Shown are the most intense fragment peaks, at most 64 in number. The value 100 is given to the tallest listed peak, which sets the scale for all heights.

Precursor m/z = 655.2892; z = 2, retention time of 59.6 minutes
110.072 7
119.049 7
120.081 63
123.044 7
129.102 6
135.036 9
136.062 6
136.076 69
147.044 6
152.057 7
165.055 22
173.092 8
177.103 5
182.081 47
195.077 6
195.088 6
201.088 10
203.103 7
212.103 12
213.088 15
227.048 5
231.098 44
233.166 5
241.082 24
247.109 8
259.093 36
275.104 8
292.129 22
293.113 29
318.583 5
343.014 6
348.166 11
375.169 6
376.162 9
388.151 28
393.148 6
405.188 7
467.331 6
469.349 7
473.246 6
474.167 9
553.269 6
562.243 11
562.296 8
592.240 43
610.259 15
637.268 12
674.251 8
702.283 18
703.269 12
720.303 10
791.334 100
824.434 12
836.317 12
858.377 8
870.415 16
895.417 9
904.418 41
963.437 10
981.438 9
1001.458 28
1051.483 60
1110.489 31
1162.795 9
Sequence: EEFLAQHGSEY (confidence 99%)
Modified residues: none
Calculated mass: 1308.5622 Da
Mass error: +1.2 ppm
Explained intensity: 61%
Bond coverage: 6 of 10
From protein: Procollagen-lysine,2-oxoglutarate 5-dioxygenase 1 (PLOD1, Q02809)
Taxon: Homo sapiens
Observed mass: 1308.564 Da
Peak identities: imm. H = 110.07 | imm. F = 120.08 | imm. Y = 136.08 | y1 = 182.08 | int(HG) = 195.09 | a2 = 231.10 | b2-H2O = 241.08 | b2 = 259.09 | y2-H2O = 293.11 | b3-H2O = 388.15 | y5 = 592.24 | y6-H2O = 702.28 | y6-NH3 = 703.27 | y6 = 720.30 | y7 = 791.33 | y8 = 904.42 | b9-H2O = 981.44 | y9 = 1051.48 | b10-H2O = 1110.49

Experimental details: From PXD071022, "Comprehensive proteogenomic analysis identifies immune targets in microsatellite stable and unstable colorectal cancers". Source species: Homo sapiens. Experimental condition: material: primary tumor tissue (colon); clinical group: colorectal signet ring cell carcinoma; extract: HLA class I peptides (W6/32 immunoprecipitation). Take into account that no protease digestion was applied to these peptides. Which instrument? Orbitrap Ascend.